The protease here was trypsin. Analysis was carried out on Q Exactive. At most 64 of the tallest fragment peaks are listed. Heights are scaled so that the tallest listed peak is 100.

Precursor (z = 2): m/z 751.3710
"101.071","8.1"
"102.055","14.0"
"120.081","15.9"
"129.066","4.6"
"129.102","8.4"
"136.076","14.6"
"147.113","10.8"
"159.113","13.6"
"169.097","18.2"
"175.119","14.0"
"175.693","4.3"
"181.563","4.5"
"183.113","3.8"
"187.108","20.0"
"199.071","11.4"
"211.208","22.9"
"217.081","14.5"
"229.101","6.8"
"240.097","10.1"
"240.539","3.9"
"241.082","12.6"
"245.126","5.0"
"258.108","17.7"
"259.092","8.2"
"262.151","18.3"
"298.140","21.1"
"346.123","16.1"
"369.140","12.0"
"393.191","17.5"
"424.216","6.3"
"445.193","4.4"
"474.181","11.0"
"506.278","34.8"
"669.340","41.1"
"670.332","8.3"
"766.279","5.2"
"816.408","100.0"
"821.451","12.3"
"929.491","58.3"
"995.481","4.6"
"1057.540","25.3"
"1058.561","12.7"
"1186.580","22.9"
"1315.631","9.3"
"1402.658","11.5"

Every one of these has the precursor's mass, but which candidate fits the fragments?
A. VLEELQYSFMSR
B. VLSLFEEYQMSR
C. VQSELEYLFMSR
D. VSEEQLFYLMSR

Choice D, VSEEQLFYLMSR. b and y ions matched in the spectrum: 4 for A, 4 for B, 5 for C and 13 for D.

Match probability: 0.99
Matched peaks: 101.071: Imm-Q, 102.055: Imm-E, 120.081: Imm-F, 136.076: Imm-Y, 159.113: a2, 169.097: b2-18, 175.119: y1, 187.108: b2, 199.071: int(SE-18), 217.081: int(SE), 240.097: int(EQ-18), 241.082: int(EE-18), 245.126: y2-17, 258.108: int(EQ), 259.092: int(EE), 262.151: y2, 298.140: b3-18, 346.123: int(SEE), 393.191: y3, 445.193: b4, 474.181: int(SEEQ), 506.278: y4, 669.340: y5, 816.408: y6, 929.491: y7, 1057.540: y8, 1186.580: y9, 1315.631: y10, 1402.658: y11